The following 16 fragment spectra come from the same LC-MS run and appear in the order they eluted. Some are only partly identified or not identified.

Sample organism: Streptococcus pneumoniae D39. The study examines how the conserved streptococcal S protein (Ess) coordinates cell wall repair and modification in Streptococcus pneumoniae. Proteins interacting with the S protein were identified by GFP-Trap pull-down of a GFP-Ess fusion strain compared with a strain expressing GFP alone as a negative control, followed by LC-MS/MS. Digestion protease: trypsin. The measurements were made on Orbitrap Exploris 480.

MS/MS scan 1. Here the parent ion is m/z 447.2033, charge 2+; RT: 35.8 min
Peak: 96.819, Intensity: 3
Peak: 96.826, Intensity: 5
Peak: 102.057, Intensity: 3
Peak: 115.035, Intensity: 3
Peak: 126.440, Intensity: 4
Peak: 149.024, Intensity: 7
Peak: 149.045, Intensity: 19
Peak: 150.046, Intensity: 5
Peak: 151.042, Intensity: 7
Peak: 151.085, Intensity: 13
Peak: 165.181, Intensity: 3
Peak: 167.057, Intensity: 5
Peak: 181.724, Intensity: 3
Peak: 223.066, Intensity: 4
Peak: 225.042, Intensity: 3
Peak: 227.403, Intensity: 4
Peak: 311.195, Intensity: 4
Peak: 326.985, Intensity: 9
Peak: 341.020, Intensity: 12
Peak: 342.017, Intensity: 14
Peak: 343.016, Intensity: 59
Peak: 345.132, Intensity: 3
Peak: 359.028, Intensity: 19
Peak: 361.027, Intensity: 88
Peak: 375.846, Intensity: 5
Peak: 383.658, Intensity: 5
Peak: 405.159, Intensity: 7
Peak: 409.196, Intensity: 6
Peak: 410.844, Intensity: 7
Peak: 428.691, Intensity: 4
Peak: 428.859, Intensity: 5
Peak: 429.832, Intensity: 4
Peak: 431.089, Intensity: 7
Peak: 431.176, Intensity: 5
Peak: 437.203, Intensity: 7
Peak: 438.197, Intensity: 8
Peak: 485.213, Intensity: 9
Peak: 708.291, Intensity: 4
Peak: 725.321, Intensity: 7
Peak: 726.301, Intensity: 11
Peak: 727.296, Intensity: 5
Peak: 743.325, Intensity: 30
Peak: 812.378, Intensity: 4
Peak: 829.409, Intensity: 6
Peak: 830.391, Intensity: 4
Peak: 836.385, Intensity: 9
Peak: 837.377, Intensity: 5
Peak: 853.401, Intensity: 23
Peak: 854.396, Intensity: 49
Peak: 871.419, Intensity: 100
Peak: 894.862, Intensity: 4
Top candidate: no confident match

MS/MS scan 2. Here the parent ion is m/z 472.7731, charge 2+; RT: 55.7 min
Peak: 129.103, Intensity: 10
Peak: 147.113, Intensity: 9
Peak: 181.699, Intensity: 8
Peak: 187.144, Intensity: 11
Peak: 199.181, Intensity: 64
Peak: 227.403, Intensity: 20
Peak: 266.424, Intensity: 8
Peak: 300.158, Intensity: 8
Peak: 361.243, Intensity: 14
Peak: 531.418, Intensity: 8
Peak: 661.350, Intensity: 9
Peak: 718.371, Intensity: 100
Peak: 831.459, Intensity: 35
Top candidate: ILGNGELTK [fairly confident]
Share of listed intensity explained: 82%
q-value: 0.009
Organism: Streptococcus pneumoniae
Residues the ladder does not order: N4-E6, L7-T8
Ion assignments:
| m/z | ion |
|---|---|
| 129.103 | y(1)-H2O |
| 147.113 | y(1) |
| 199.181 | a(2) |
| 300.158 | int(GEL) |
| 361.243 | y(3) |
| 661.350 | y(6) |
| 718.371 | y(7) |
| 831.459 | y(8) |

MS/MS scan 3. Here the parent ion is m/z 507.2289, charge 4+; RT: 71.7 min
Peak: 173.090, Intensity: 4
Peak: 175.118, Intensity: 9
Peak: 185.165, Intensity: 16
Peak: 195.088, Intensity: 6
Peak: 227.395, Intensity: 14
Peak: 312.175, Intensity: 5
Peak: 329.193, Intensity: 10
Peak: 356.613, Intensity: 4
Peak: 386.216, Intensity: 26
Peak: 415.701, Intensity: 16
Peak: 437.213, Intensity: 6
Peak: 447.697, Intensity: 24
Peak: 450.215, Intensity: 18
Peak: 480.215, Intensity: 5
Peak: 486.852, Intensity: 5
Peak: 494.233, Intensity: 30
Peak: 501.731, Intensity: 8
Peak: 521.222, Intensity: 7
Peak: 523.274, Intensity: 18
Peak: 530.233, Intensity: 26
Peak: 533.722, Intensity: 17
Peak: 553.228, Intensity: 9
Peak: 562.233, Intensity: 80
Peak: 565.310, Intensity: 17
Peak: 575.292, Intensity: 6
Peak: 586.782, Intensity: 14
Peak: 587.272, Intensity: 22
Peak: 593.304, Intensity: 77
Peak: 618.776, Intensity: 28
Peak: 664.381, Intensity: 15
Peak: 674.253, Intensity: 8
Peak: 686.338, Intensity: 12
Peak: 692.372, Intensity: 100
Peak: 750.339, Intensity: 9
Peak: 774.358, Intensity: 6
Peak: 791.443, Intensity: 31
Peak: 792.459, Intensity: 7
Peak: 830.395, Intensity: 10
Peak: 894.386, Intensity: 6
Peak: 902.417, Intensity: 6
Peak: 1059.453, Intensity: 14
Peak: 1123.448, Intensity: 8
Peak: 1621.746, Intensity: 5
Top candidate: unassigned

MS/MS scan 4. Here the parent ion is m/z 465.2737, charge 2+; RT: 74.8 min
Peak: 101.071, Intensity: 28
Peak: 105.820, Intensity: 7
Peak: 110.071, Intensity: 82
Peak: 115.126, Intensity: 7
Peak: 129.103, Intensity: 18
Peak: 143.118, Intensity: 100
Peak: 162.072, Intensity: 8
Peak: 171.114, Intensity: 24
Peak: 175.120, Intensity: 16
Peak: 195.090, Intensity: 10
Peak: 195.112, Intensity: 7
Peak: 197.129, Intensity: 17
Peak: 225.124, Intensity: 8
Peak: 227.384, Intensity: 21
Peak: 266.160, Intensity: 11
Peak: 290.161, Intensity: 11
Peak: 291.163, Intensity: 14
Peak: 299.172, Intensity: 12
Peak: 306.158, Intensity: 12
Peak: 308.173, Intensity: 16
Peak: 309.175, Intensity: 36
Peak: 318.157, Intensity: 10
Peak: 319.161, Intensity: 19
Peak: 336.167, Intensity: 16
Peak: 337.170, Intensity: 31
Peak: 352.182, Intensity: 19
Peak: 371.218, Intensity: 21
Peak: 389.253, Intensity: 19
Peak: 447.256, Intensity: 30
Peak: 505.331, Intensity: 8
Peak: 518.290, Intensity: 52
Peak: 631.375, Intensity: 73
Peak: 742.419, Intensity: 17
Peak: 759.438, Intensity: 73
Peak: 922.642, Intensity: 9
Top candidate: GIQIETLR [fairly confident]
Share of listed intensity explained: 50%
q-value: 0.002
Organism: Streptococcus pneumoniae
Residues the ladder does not order: G1-I2, T6-L7
Ion assignments:
| m/z | ion |
|---|---|
| 101.071 | Q immonium |
| 143.118 | a(2) |
| 171.114 | b(2) |
| 175.120 | y(1) |
| 299.172 | b(3) |
| 371.218 | y(6)-H2O(2+) |
| 389.253 | y(3) |
| 518.290 | y(4) |
| 631.375 | y(5) |
| 742.419 | y(6)-NH3 |
| 759.438 | y(6) |

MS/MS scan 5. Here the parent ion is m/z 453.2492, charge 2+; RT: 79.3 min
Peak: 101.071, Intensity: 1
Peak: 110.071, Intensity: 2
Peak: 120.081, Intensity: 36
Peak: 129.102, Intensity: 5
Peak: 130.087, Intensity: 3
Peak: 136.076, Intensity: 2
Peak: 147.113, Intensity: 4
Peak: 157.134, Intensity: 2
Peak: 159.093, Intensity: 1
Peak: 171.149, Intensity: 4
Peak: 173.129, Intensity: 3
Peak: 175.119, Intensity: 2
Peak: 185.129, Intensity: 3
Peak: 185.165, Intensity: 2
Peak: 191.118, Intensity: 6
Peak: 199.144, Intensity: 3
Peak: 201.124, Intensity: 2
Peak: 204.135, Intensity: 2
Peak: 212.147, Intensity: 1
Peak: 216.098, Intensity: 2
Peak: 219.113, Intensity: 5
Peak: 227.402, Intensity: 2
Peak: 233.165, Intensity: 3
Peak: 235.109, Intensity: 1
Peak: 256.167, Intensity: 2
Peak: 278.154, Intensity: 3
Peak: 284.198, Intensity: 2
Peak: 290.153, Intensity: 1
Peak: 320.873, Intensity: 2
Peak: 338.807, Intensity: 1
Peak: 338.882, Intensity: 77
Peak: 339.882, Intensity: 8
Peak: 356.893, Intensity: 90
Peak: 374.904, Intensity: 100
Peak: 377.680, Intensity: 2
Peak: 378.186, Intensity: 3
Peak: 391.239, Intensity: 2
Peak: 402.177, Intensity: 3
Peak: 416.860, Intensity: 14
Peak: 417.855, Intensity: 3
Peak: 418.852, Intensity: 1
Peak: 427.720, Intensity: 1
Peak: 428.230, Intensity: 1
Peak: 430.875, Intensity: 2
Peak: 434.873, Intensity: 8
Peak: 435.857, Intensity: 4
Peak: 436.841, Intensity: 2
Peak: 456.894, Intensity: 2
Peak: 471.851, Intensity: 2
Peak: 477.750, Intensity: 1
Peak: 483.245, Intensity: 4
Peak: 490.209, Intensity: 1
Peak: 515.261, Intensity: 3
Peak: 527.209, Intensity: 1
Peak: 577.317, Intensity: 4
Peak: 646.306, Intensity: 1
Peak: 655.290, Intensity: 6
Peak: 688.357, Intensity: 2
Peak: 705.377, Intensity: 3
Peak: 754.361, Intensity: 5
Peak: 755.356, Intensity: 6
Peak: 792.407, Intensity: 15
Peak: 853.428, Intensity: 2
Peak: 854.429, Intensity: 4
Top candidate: ISQWLMK [tentative]; else ISQWIMK [tentative]
The I/L forms fit the peaks equally well.
Ion assignments for the first candidate:
| m/z | ion |
|---|---|
| 101.071 | Q immonium |
| 129.102 | y(1)-H2O |
| 130.087 | y(1)-NH3 |
| 147.113 | y(1) |
| 159.093 | W immonium |
| 173.129 | a(2) |
| 201.124 | b(2) |
| 278.154 | y(2) |
| 391.239 | y(3) |
| 515.261 | b(4) |
| 577.317 | y(4) |
| 705.377 | y(5) |
| 792.407 | y(6) |
Probable co-eluting peptide: FAALVVVGDHNGR (3+), giving y(1) 175.119, b(2) 219.113, b(3) 290.153, y(4) 483.245, y(6) 655.290, y(7) 754.361, y(8) 853.428

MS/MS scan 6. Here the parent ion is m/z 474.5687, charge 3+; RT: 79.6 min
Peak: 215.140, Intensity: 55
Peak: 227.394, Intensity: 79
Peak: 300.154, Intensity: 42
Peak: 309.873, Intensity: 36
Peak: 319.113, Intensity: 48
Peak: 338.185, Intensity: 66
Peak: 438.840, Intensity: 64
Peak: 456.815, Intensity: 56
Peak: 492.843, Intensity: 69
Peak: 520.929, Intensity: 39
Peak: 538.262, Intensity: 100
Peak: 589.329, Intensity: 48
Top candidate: IEDQLGEVAEYR [tentative]
Ion assignments:
| m/z | ion |
|---|---|
| 215.140 | a(2) |
| 300.154 | int(LGE) |
| 338.185 | y(2) |
| 538.262 | y(4) |

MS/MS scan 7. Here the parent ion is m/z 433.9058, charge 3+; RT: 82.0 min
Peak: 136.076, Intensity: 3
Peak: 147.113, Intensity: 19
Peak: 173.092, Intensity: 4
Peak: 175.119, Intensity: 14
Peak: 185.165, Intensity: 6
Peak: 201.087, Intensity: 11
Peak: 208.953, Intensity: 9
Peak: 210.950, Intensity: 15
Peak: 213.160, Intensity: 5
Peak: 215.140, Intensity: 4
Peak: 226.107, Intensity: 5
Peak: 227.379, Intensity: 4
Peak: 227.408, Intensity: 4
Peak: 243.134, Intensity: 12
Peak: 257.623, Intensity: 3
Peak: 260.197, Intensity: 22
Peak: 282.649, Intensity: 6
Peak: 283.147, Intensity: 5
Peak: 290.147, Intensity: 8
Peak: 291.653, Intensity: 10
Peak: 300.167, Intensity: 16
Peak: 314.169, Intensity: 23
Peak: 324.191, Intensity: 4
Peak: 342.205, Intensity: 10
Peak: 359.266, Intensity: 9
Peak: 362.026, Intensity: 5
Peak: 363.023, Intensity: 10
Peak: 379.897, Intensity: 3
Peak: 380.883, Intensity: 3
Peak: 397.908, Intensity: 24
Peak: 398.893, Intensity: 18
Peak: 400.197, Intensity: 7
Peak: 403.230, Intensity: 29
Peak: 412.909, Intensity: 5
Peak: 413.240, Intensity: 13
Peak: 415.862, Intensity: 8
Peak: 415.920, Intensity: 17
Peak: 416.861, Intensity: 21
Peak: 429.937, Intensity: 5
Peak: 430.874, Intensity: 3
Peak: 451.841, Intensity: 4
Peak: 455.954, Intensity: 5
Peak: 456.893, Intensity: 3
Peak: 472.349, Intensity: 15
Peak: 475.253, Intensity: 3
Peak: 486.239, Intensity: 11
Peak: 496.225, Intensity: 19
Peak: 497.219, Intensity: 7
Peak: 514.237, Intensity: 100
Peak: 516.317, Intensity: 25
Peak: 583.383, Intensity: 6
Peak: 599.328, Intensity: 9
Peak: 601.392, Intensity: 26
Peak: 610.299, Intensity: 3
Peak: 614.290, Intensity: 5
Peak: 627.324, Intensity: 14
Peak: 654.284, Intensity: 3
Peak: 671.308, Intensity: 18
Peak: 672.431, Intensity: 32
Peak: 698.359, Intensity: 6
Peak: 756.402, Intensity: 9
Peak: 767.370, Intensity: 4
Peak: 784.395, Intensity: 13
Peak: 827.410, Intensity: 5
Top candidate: NDRIDGLLIDR [fairly confident]
Share of listed intensity explained: 17%
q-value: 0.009
Organism: Streptococcus pneumoniae
Residues the ladder does not order: N1-D5
Ion assignments:
| m/z | ion |
|---|---|
| 175.119 | y(1) |
| 290.147 | y(2) |
| 403.230 | y(3) |
| 516.317 | y(4) |
| 614.290 | b(5) |
| 654.284 | b(6)-NH3 |
| 671.308 | b(6) |
| 756.402 | a(7) |
| 767.370 | b(7)-NH3 |
| 784.395 | b(7) |

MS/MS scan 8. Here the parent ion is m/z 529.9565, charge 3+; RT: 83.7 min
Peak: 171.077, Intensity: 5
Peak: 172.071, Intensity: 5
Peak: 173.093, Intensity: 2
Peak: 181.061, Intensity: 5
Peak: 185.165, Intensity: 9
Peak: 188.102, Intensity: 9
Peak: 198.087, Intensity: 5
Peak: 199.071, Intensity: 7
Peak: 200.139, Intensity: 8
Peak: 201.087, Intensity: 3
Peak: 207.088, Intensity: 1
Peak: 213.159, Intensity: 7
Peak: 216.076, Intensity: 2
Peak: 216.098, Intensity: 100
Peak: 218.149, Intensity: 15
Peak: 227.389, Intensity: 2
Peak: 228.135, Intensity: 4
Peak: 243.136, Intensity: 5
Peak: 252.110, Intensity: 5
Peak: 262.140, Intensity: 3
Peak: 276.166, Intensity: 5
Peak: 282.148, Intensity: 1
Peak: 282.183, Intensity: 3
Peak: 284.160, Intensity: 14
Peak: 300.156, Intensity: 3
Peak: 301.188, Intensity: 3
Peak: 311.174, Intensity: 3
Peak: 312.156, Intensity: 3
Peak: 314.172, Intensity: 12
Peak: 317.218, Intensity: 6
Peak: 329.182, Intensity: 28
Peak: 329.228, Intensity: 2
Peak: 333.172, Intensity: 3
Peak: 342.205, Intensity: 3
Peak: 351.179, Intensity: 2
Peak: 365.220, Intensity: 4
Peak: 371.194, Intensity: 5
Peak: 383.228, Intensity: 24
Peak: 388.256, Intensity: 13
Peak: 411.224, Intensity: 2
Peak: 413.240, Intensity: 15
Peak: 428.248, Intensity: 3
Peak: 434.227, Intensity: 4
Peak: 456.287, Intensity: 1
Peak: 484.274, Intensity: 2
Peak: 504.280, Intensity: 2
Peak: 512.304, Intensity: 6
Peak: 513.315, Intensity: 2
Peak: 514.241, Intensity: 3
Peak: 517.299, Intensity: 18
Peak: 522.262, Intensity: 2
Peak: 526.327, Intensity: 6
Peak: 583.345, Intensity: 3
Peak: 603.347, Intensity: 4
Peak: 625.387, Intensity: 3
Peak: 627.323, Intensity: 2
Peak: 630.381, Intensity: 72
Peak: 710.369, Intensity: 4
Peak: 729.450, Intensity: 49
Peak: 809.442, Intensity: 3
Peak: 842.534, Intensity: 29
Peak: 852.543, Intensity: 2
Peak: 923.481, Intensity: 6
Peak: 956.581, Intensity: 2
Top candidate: unidentified
A peptide near this m/z would explain some peaks: TNLVIEAVAK (2+), giving b(2) 216.098, y(2) 218.149, y(3) 317.218, b(3) 329.182, y(4) 388.256, b(4) 428.248, y(5) 517.299, y(6) 630.381, y(7) 729.450, y(8) 842.534, y(9) 956.581

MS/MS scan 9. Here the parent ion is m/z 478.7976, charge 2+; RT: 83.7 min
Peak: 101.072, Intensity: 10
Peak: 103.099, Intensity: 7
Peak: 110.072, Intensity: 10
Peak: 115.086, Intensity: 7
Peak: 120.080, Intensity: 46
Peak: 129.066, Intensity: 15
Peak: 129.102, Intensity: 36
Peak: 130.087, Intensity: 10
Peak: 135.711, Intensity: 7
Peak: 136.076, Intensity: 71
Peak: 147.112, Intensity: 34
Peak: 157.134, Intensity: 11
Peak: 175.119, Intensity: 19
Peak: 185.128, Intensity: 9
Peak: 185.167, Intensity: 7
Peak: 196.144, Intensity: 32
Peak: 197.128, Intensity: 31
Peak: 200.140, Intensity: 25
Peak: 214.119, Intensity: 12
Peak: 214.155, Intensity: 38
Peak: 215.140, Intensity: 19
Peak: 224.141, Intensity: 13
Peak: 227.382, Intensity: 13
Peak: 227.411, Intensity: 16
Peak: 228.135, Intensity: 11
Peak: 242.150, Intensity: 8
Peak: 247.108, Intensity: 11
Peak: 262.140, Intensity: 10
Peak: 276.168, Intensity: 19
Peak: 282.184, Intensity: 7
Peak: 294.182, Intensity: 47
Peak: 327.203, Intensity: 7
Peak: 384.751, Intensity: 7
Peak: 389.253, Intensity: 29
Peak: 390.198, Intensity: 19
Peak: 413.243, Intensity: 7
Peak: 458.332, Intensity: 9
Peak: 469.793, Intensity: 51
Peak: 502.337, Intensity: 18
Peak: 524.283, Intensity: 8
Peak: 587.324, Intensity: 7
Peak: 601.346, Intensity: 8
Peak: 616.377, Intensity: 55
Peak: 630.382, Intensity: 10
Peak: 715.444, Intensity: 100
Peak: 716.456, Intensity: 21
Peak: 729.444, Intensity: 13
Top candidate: QIVNILTR [confident]
Share of listed intensity explained: 37%
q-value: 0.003
Organism: Streptococcus pneumoniae
Residues the ladder does not order: Q1-I2
Ion assignments:
| m/z | ion |
|---|---|
| 101.072 | a(1) |
| 175.119 | y(1) |
| 214.155 | a(2) |
| 224.141 | b(2)-H2O |
| 242.150 | b(2) |
| 276.168 | y(2) |
| 327.203 | int(IVN) |
| 389.253 | y(3) |
| 469.793 | precursor-H2O(2+) |
| 502.337 | y(4) |
| 616.377 | y(5) |
| 715.444 | y(6) |

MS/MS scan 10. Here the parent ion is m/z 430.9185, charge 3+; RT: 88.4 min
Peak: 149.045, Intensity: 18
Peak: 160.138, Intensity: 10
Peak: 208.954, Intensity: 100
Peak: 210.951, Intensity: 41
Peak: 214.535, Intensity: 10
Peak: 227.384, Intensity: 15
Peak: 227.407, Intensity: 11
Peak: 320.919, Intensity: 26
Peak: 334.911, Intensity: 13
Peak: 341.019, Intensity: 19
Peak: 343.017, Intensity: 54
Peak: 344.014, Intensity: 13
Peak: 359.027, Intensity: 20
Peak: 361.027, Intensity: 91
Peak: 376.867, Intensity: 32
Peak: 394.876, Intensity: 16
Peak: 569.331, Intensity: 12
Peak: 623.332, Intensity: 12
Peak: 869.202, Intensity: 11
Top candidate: IREIGVFSELK [tentative]
Ion assignments:
| m/z | ion |
|---|---|
| 569.331 | b(5) |
| 623.332 | y(5) |

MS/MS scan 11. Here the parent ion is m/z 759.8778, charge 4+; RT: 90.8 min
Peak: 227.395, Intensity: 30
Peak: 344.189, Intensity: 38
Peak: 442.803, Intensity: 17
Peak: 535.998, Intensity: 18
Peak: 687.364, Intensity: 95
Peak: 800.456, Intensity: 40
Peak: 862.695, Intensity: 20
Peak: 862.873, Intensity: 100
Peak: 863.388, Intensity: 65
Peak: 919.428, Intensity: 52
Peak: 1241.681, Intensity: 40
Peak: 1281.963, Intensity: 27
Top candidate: ATLTHVGDSM(ox)DHVTDQLQATVLPTDNIK [tentative]
Ion assignments:
| m/z | ion |
|---|---|
| 344.189 | y(6)(2+) |
| 687.364 | y(6) |
| 800.456 | y(7) |
| 919.428 | b(17)(2+) |

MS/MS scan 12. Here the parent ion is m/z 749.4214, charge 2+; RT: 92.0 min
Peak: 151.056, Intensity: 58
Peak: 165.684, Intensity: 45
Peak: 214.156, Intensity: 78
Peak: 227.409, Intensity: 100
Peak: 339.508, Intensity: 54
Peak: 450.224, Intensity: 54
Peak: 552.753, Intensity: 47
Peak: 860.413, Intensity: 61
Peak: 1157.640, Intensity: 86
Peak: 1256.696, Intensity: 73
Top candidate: QLVALLTQQEQAR [leaning]
Ion assignments:
| m/z | ion |
|---|---|
| 214.156 | a(2) |
| 860.413 | y(7) |
| 1157.640 | y(10) |
| 1256.696 | y(11) |

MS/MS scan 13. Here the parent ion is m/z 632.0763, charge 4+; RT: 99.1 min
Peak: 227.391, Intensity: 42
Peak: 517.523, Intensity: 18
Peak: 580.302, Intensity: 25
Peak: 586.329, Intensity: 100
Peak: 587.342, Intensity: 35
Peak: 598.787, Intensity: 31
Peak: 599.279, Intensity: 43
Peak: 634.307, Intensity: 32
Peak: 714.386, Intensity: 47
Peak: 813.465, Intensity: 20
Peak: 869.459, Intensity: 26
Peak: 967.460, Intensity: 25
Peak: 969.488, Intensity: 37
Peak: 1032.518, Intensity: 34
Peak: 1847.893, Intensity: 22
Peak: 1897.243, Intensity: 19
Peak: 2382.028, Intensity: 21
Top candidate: AVQDADRIYILAAGTSYHAGFASK [fairly confident]
Share of listed intensity explained: 30%
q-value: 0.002
Organism: Streptococcus pneumoniae
Residues the ladder does not order: A1-I8, A13-T15, S16-H18, A19-K24
Ion assignments:
| m/z | ion |
|---|---|
| 580.302 | y(6) |
| 598.787 | y(12)(2+) |
| 634.307 | y(13)(2+) |
| 869.459 | b(8) |
| 967.460 | y(9) |
| 1032.518 | b(9) |

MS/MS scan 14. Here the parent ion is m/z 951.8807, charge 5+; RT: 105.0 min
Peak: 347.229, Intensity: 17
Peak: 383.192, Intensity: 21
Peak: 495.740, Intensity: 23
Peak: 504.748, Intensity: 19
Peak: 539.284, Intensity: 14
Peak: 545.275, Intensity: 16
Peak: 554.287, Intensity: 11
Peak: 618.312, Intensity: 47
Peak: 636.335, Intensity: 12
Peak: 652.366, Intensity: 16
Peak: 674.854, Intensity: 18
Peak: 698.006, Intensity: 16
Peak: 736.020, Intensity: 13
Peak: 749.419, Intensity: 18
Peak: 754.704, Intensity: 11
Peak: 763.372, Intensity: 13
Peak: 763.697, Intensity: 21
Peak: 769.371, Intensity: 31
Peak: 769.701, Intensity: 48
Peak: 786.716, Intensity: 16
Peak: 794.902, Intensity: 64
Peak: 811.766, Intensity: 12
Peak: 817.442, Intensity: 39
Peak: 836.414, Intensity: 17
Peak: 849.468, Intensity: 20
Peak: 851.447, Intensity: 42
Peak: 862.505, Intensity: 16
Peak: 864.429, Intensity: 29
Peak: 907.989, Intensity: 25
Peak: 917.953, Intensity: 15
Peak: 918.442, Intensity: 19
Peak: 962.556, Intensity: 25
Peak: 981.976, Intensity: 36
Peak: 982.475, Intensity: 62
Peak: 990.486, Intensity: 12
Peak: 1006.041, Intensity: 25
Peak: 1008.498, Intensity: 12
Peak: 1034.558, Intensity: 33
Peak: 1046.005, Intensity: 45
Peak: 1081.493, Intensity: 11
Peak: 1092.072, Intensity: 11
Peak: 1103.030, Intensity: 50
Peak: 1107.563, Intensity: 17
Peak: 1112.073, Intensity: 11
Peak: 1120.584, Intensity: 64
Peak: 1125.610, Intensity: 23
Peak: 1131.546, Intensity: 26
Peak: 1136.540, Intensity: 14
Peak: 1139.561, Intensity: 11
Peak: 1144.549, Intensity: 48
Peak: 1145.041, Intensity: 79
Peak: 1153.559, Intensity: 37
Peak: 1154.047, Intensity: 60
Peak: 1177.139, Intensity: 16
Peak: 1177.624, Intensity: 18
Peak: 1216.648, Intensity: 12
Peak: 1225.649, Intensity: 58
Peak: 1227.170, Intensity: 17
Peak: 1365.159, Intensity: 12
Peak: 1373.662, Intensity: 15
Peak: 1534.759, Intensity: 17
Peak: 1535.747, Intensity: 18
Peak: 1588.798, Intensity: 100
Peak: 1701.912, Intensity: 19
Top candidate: no peptide assigned

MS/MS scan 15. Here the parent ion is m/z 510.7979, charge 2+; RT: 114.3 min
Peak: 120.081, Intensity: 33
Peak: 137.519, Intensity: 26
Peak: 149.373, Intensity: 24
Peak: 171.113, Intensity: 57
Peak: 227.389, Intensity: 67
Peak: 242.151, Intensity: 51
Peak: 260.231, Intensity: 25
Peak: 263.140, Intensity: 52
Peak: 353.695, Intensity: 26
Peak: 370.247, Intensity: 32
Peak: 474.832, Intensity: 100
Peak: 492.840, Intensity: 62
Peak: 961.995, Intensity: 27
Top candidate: LGAFAGKLPF [leaning]
Ion assignments:
| m/z | ion |
|---|---|
| 120.081 | F immonium |
| 171.113 | b(2) |
| 242.151 | b(3) |
| 263.140 | y(2) |
| 370.247 | int(AGKL) |

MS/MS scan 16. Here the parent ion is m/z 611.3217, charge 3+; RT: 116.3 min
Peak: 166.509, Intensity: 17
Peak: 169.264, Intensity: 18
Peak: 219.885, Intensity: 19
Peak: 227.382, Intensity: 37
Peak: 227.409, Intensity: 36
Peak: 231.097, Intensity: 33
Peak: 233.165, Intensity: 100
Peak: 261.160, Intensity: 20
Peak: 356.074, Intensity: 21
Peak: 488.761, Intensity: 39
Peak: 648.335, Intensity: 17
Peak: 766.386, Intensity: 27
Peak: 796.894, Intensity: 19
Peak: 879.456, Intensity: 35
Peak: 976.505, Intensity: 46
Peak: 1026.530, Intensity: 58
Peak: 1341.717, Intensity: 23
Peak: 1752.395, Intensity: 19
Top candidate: IFTETTIFDFDKLNK [fairly confident]
Share of listed intensity explained: 46%
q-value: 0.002
Organism: Streptococcus pneumoniae
Residues the ladder does not order: I1-F2, T3-E4, T5-I7, D9-K15
Ion assignments:
| m/z | ion |
|---|---|
| 231.097 | int(TE) |
| 233.165 | a(2) |
| 261.160 | b(2) |
| 879.456 | y(7) |
| 1026.530 | y(8) |
| 1341.717 | y(11) |